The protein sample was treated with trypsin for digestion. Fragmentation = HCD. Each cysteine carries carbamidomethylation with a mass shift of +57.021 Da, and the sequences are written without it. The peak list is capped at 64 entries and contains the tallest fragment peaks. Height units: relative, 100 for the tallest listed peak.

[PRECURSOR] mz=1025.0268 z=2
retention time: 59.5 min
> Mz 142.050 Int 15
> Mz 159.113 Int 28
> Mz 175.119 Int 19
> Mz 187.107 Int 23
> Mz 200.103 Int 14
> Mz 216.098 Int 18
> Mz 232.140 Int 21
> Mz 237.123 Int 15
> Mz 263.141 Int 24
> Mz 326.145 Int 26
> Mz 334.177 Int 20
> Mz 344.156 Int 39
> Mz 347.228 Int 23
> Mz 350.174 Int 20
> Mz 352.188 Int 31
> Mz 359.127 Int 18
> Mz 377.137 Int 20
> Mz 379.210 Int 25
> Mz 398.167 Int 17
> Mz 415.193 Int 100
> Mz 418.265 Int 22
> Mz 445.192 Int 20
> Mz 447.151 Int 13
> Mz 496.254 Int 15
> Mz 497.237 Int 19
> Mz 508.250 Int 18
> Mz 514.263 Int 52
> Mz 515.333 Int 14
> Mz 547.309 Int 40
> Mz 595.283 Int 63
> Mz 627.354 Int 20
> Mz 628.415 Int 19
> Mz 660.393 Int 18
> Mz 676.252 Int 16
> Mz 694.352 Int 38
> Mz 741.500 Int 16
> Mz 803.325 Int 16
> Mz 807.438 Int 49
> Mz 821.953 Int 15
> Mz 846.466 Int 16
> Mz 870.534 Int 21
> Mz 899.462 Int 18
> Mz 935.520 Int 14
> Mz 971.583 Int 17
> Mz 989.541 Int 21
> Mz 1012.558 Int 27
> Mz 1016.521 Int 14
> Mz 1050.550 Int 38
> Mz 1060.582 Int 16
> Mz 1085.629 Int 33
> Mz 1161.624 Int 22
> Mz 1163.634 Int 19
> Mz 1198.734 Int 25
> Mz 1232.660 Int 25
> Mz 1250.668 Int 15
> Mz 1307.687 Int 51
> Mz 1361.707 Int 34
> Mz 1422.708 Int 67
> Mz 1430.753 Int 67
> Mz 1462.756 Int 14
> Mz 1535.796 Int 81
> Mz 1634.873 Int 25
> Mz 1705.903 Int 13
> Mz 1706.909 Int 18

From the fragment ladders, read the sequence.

A neutral mass of 2048.039 Da follows from the precursor at m/z 1025.0268 with charge 2+.

The y ladder begins at 19.018 (water plus a proton) and is read from the C-terminus:
y ion 347.228: +328.210 = a gap (residues unknown)
y ion 418.265: +71.037 = A
y ion 547.309: +129.044 = E
y ion 660.393: +113.084 = L/I
y ion 935.520: +275.127 = a gap that fits F + Q, or K + M(+15.99) (order open)
y ion 1050.550: +115.030 = D
y ion 1163.634: +113.084 = L/I
y ion 1250.668: +87.034 = S
y ion 1307.687: +57.019 = G
y ion 1422.708: +115.021 = D
y ion 1535.796: +113.088 = L/I
y ion 1634.873: +99.077 = V
y ion 1705.903: +71.030 = A
From: last y ion; to: whole peptide (MH+); difference: 343.14 = a gap (residues unknown)

Reading from the N-terminal end, the b series starts at a proton (1.007):
b2 216.098: +215.091 = a gap that fits N + T, or Q + S (order open)
b3 344.156: +128.058 = Q
b4 415.193: +71.037 = A
b5 514.263: +99.070 = V

That gives [gap 215.091]QAVLDGSLD[gap 275.127]LEA[gap 328.210]; these steps do not settle the rest. L is written for L/I.

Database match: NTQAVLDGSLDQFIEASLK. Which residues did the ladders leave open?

Gap 215.091 -> NT (215.091)
Gap 275.127 -> QF (275.127)
Gap 328.210 -> SLK (328.211)
Whole peptide: calculated 2048.043 Da, measured 2048.039.

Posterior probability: 99%
Identified fragments:
415.193: b4
1535.796: y14
1422.708: y13
514.263: b5
1307.687: y12
547.309: y5
344.156: b3
1050.550: y9
326.145: b3-H2O
1634.873: y15
1232.660: y11-H2O
347.228: y3
418.265: y4
1163.634: y10
497.237: b5-NH3
216.098: b2
660.393: y6
1706.909: y16 13C
398.167: b4-NH3
1250.668: y11
496.254: b5-H2O
935.520: y8
200.103: int QA
1016.521: precursor-NH3++
1705.903: y16